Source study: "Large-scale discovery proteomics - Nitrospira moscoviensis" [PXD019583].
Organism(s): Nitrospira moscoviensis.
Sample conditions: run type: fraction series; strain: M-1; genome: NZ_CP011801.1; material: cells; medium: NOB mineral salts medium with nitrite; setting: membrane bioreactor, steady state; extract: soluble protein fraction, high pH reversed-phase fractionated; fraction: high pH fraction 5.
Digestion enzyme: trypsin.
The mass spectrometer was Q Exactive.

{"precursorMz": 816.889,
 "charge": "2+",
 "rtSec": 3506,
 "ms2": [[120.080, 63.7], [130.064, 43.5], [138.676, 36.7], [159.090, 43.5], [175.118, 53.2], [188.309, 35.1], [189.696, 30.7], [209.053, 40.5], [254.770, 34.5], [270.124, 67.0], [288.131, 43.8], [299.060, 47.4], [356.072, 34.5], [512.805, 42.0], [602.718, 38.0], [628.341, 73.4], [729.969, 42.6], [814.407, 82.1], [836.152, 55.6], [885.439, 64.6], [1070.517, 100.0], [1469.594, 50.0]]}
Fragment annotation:
175.118	y_1 +R
628.341	y_6
814.407	y_8 +GE
885.439	y_9 +A
1070.517	y_11 +GQ
288.131	b_2 +WT
270.124	b_2-H2O
120.080	imm. F
159.090	imm. W
Candidate peptides:
* WTFQGQAGEGPGLER - probable, 90%
Modified residues: none; Chemical formula: C72H105N21O23; Explained intensity: 53%; Backbone bonds with an ion: 6 of 14; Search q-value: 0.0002; Source protein: Uncharacterized protein (NITMOv2_0424, A0A0K2G7F0); Protein positions: 139-153; Taxon: Nitrospira moscoviensis; Precursor neutral mass: 1631.763 Da; Residues the ladder does not order: W1-T2, F3-Q4, G5-Q6, G8-E9, G10-E14